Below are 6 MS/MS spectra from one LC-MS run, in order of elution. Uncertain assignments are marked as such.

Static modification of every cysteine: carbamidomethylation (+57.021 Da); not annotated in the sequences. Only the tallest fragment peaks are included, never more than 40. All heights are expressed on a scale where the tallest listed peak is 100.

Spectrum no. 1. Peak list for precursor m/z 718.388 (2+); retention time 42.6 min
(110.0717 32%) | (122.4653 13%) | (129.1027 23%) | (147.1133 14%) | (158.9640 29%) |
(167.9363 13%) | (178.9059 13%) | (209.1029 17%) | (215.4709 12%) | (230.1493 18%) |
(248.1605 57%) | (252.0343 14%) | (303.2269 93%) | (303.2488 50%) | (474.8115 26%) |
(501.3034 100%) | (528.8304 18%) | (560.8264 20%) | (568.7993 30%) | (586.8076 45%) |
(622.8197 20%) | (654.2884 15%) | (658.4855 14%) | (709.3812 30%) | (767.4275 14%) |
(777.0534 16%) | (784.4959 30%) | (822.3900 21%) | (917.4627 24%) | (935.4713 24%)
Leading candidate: EWAHQGLLPGVTK
Assignment confidence: near certain
Competing matches: none in contention
Ions assigned: 147.1133 y1+, 248.1605 y2+, 501.3034 y5+, 784.4959 y8+, 560.8264 y11++, 822.3900 b7+, 935.4713 b8+, 129.1027 y1-H2O+, 230.1493 y2-H2O+, 917.4627 b8-H2O+, 709.3812 p-H2O++, 209.1029 internal AH, 110.0717 immonium H

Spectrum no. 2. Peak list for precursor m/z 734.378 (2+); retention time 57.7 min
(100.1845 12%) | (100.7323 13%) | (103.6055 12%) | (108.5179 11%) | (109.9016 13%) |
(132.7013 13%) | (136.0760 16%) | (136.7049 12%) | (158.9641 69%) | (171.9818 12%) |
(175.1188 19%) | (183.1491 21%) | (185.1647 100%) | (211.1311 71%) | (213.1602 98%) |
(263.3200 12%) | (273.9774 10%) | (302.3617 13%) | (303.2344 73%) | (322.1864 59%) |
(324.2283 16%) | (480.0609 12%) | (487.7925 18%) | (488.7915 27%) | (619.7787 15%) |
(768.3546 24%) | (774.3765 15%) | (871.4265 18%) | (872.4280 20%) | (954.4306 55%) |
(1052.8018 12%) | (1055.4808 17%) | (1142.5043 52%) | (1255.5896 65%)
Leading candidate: LVLSTWTETDFR
Assignment confidence: near certain
Competing matches: none in contention
Ions assigned: 175.1188 y1+, 322.1864 y2+, 768.3546 y6+, 954.4306 y7+, 1055.4808 y8+, 1142.5043 y9+, 1255.5896 y10+, 213.1602 b2+, 619.7787 y10-NH3++, 185.1647 a2+

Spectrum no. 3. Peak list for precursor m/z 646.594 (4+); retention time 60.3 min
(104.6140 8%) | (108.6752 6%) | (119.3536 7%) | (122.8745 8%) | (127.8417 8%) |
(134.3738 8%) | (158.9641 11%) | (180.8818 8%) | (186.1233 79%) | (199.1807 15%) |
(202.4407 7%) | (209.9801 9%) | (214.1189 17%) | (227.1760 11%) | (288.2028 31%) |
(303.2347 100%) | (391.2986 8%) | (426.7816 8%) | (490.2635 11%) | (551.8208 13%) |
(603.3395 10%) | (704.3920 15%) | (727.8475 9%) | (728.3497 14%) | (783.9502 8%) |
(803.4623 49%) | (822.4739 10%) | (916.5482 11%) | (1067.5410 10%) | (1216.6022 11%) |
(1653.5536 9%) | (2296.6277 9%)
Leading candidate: NVPSGVAHIQSTFNNTIVTISDIR
Assignment confidence: very likely
Competing matches: none in contention
Ions assigned: 288.2028 y2+, 490.2635 y4+, 603.3395 y5+, 704.3920 y6+, 803.4623 y7+, 916.5482 y8+, 214.1189 b2+, 186.1233 a2+

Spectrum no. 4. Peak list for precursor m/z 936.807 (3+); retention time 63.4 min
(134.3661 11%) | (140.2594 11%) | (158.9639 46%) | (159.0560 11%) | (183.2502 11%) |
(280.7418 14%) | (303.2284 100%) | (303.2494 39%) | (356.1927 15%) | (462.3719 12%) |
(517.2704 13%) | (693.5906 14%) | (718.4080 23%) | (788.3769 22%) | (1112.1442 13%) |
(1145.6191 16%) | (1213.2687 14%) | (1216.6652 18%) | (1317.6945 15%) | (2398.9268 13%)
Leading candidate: QVQVTTNYVGSDAQTAVDNVTTVLER
Assignment confidence: toss-up
Competing matches: none in contention
Ions assigned: 718.4080 y6+, 1145.6191 y10+, 1216.6652 y11+, 1317.6945 y12+, 356.1927 b3+

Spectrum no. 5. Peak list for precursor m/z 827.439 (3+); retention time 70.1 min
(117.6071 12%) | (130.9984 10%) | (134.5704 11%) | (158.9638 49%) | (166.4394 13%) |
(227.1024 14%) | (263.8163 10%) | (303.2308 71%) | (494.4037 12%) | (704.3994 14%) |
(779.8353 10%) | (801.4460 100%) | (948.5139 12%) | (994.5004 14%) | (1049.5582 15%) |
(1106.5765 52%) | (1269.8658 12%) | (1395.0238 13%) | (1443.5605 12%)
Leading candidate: SAINELDHILPEVTFPTVESLR
Assignment confidence: toss-up
Competing matches: none in contention
Ions assigned: 704.3994 y6+, 801.4460 y7+, 948.5139 y8+, 1049.5582 y9+, 1106.5765 b10+, 227.1024 internal PE

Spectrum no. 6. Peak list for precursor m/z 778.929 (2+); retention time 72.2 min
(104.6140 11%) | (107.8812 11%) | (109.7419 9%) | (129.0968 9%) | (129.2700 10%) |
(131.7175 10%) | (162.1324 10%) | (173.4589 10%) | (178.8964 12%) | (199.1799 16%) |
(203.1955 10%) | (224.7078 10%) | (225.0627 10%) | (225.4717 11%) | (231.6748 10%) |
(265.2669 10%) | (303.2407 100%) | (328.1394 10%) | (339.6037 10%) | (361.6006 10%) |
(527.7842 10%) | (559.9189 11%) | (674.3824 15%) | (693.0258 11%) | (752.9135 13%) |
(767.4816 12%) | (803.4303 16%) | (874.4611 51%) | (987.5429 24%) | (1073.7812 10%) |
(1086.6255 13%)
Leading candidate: LLEDVLAEEILSGR
Assignment confidence: very likely
Competing matches: none in contention
Ions assigned: 674.3824 y6+, 803.4303 y7+, 874.4611 y8+, 987.5429 y9+, 1086.6255 y10+, 199.1799 a2+

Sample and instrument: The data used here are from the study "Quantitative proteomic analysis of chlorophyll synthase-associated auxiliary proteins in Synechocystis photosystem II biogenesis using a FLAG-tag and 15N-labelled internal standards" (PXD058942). Species of origin: Synechocystis sp. PCC 6803. The study examines how chlorophyll synthase (ChlG) associates with Ycf39 and the high-light-inducible proteins HliC and HliD during photosystem II biogenesis in Synechocystis. FLAG-tagged ChlG complexes were pulled down from thylakoid membranes and quantified by mass spectrometry against 15N-labelled artificial protein standards. The deposited runs are two replicate pulldowns from the HliC knock-out strain after a shift to high light. Sample details: strain: FLAG-ChlG/ΔchlG/ΔhliC; genotype: FLAG-tagged ChlG, chlG deletion, hliC knockout; material: thylakoid membranes; treatment: high light (300 µmol photons m-2 s-1); time: 2 h high light; medium: BG11; extract: anti-FLAG pulldown of FLAG-ChlG complexes. The digesting enzyme was trypsin. Source instrument: Q Exactive HF.